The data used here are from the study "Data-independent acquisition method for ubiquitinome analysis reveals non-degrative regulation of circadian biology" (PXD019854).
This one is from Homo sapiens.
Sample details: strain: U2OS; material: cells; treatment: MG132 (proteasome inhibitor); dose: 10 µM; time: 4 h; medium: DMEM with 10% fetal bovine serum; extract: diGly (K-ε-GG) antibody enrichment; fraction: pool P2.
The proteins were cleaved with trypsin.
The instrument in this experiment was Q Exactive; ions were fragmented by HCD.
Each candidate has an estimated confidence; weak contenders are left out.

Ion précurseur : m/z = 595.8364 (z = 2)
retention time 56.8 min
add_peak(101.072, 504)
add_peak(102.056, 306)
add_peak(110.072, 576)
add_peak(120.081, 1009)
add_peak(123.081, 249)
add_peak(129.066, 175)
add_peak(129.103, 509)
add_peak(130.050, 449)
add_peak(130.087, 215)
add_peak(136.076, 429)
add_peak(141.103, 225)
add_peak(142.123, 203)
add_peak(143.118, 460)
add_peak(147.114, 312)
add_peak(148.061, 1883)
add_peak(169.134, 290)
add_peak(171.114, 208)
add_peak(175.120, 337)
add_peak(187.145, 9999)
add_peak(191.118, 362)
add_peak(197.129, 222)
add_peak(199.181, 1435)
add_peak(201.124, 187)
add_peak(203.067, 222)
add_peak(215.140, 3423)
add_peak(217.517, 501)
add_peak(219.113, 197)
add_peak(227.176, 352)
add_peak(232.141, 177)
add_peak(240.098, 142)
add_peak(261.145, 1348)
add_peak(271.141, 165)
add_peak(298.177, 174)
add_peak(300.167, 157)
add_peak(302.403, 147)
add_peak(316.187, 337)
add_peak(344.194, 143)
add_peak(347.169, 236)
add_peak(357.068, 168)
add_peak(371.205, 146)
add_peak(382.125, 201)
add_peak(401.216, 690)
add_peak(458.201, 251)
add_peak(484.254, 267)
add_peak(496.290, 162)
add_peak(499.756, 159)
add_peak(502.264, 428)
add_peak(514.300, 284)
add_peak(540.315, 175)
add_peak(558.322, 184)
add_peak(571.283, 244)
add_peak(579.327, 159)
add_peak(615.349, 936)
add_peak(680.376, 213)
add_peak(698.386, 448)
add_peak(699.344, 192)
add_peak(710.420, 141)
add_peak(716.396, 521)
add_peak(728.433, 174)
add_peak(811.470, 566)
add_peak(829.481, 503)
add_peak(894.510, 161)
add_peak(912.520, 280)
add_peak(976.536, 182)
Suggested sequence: TLTGK(gg)TITLE (confidence 99%)
Modified residues: a diglycine remnant of ubiquitin on K5 | Matched intensity: 65% | Bond coverage: 7 of 9 | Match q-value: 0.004 | Precursor neutral mass: 1189.658 Da | Stretches of unproven order: T1-L2, G4-K5
Ions assigned: a2 at 187.145 | b2 at 215.140 | y1 at 148.061 | y2 at 261.145 | b5 at 615.349 | internal TGK(gg) at 401.216 | b7-18 at 811.470 | b6 at 716.396 | b7 at 829.481 | y1-18 at 130.050 | b6-18 at 698.386 | internal TGK(gg)T at 502.264 | b3 at 316.187 | immonium E at 102.056 | internal LTGK(gg) at 514.300 | b8-18 at 912.520 | b2-18 at 197.129 | internal K(gg)TIT at 558.322 | y8 at 976.536 | b3-18 at 298.177 | internal GK(gg) at 300.167 | internal K(gg)T at 344.194